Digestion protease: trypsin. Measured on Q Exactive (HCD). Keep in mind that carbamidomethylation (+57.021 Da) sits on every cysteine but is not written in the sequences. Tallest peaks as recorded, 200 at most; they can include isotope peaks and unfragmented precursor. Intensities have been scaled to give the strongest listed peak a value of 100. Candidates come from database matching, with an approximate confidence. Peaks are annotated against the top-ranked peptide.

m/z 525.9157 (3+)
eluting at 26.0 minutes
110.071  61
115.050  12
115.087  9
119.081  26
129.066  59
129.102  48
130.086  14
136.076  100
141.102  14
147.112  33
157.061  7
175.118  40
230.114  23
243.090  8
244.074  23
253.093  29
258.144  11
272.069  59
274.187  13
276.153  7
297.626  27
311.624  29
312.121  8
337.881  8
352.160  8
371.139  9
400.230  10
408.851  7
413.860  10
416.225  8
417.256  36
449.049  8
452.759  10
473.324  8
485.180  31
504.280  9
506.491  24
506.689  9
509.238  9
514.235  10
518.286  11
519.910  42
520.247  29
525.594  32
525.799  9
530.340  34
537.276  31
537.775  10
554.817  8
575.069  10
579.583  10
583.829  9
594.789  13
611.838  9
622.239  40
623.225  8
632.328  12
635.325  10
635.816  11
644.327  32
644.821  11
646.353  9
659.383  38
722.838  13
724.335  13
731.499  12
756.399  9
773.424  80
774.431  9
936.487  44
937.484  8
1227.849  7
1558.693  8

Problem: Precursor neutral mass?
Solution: 1574.725 Da, from (m/z − 1.00728) × 3.

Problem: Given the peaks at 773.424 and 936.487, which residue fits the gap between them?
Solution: The spacing of 163.063 matches tyrosine (Y), whose residue mass is 163.063.

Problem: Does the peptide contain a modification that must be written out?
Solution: Yes, as follows: a diglycine remnant of ubiquitin on K10.

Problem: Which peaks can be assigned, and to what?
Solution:
immonium H 110.071
immonium Y 136.076
y1 175.118
internal DH 253.093
b2-NH3 272.069
b5-H2O++ 311.624
internal VDH 352.160
b3-NH3 371.139
y2-NH3 400.230
y2 417.256
b4-H2O 485.180
prec-H2O+++ 519.910
prec-H2O+++ isotope 520.247
y3 530.340
y7++ 537.276
y7++ isotope 537.775
y8++ 594.789
b5-H2O 622.239
b5-NH3 623.225
y9-NH3++ 635.816
y9++ 644.327
y4 659.383
y10++ 724.335
y5-NH3 756.399
y5 773.424
y5 isotope 774.431
y6 936.487
y6 isotope 937.484

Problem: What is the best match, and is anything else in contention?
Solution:
#1 QCVDHYNEIK(+114.04)R (very strong, 99%)

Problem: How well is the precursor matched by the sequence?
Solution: The deviation from the calculated m/z of 525.9159 is -0.4 ppm.